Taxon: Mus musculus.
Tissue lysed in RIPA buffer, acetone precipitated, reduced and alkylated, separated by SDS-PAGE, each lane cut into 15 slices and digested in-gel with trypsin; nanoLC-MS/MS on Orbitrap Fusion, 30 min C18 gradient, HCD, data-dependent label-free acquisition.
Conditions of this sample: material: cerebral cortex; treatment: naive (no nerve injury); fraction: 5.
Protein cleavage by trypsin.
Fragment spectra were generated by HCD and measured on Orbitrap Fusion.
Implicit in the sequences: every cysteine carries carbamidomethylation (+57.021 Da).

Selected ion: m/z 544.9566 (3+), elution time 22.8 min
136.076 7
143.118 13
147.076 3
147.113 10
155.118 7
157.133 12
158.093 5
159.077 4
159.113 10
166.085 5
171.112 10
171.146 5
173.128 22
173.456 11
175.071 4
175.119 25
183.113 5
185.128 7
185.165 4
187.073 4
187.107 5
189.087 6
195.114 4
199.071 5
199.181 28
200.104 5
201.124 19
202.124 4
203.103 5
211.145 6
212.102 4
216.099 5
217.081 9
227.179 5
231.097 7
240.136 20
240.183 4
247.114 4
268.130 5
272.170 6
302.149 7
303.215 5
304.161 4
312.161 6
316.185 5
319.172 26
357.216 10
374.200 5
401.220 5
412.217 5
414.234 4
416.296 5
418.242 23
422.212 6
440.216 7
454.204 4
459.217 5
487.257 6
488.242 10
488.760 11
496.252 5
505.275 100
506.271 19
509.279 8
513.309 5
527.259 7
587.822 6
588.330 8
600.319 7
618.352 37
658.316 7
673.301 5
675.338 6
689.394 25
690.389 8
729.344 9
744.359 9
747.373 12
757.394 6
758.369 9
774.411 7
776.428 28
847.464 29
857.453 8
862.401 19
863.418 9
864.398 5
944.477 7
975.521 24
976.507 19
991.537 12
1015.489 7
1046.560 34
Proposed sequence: LSEEKAQASAISVGSR
Chance of being right: 99%
Competing matches: n/a
Chemical formula: C67H117N21O26 | Monoisotopic mass: 1631.8479 Da | Error: +0.1 ppm | Cleavages seen: 12 of 15 | Source protein: Tubulin-folding cofactor B (Tbcb, Q9D1E6)
Fragment matches:
y1 175.119
y3 319.172
y4 418.242
y5 505.275
y6 618.352
y7 689.394
y8 776.428
y9 847.464
y10 975.521
y11 1046.560
y12 2+ 587.822
b2 201.124
b9 944.477
y1-NH3 158.093
y3-NH3 302.149
y4-NH3 401.220
y5-H2O 487.257
y5-NH3 488.242
b2-H2O 183.113
b3-H2O 312.161
a2 173.128
AI-CO internal 157.133
AS internal 159.077
SV-CO internal 159.113
AI internal 185.128
SV internal 187.107
SE-CO internal 189.087
SE-H2O internal 199.071
AQ internal 200.104
SE internal 217.081
ISVG internal 357.216